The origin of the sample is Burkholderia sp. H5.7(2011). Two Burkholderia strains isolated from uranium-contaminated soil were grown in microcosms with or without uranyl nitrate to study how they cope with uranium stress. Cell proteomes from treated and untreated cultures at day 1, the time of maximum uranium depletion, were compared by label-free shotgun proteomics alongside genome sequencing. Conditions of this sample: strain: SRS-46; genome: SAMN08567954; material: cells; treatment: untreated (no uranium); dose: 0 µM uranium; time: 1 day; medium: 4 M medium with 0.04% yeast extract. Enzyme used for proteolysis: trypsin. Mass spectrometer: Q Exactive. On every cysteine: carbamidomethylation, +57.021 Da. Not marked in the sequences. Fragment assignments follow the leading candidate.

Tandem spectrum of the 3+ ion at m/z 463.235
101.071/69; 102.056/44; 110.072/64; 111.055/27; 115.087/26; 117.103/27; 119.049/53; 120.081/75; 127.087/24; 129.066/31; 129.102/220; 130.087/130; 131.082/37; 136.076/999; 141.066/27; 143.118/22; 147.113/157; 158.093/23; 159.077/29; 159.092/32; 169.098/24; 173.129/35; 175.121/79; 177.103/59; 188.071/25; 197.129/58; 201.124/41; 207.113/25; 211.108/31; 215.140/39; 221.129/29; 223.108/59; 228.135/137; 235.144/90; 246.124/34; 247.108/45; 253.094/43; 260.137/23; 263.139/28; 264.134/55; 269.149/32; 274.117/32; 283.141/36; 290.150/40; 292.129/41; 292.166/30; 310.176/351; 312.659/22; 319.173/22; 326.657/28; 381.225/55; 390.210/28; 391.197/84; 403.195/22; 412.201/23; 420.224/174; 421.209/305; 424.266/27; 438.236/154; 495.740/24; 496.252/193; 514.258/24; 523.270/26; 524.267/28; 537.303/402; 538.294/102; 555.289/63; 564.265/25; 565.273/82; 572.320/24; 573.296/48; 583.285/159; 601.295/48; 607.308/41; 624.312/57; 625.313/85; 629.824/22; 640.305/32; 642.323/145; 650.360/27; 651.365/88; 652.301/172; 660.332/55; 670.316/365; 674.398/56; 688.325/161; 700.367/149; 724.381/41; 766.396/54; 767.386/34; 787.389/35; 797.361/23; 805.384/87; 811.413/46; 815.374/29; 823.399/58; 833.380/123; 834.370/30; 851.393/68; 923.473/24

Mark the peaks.
mz,ion
101.071,Imm-Q
102.056,a1
129.102,y1-18
130.087,y1-17
136.076,Imm-Y
147.113,y1
211.108,y3-17^2
215.140,a2
228.135,int(VQ)
235.144,int(YV-28)
263.139,int(YV)
264.134,int(QY-28)
292.129,int(QY)
292.166,y2-18
310.176,y2
381.225,b3-18
391.197,int(YVQ)
420.224,y3-18
421.209,y3-17
438.236,y3
496.252,b4-18
514.258,b4
537.303,y4
573.296,a5
583.285,b5-18
601.295,b5
629.824,y10^2
660.332,a6
670.316,b6-18
688.325,b6
700.367,y5
823.399,a7
833.380,b7-18
834.370,b7-17
851.393,b7

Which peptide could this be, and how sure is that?
ELRDSSYVQYK
Assignment confidence: 99%
Also possible: nothing close